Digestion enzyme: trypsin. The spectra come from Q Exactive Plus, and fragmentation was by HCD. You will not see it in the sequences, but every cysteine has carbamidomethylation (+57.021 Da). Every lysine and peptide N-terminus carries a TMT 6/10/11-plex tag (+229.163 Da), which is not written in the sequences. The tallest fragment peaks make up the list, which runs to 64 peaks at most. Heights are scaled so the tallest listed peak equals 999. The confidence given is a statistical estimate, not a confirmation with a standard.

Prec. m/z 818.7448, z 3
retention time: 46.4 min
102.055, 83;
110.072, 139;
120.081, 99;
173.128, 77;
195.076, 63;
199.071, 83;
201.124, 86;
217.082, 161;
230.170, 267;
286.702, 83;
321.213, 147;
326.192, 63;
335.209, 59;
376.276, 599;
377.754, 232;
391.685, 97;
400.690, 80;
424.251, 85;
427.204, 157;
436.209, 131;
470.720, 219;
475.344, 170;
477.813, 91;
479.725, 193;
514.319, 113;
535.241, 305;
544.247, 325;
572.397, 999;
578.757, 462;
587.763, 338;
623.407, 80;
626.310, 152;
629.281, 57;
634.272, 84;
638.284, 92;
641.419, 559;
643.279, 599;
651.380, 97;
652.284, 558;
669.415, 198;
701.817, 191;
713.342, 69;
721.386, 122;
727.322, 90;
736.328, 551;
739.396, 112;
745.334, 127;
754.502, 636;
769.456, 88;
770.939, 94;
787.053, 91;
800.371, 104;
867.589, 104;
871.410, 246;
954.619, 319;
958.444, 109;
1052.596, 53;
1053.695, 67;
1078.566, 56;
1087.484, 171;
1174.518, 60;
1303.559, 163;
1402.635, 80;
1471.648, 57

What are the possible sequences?
GHSDSSASESEVSLLS[+79.9663]PVK
Est. probability: 99%

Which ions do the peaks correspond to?
376.276 [y1], 475.344 [y2], 572.397 [y3], 286.702 [y3++], 739.396 [y4], 1052.596 [y7], 424.251 [b2], 626.310 [b4], 713.342 [b5], 800.371 [b6], 400.690 [b6++], 871.410 [b7], 436.209 [b7++], 958.444 [b8], 479.725 [b8++], 1087.484 [b9], 544.247 [b9++], 1174.518 [b10], 587.763 [b10++], 1303.559 [b11], 652.284 [b11++], 1402.635 [b12], 701.817 [b12++], 745.334 [b13++], 641.419 [y4-H3PO4], 721.386 [y4-H2O], 321.213 [y4-H3PO4++], 754.502 [y5-H3PO4], 377.754 [y5-H3PO4++], 867.589 [y6-H3PO4], 954.619 [y7-H3PO4], 477.813 [y7-H3PO4++], 1053.695 [y8-H3PO4], 391.685 [b6-H2O++], 427.204 [b7-H2O++], 470.720 [b8-H2O++], 535.241 [b9-H2O++], 578.757 [b10-H2O++], 643.279 [b11-H2O++], 1471.648 [b13-H2O], 736.328 [b13-H2O++], 173.128 [internal SL-CO], 199.071 [internal SE-H2O], 201.124 [internal SL], 217.082 [internal SE], 102.055 [immonium E], 110.072 [immonium H], 230.170 [whole tag]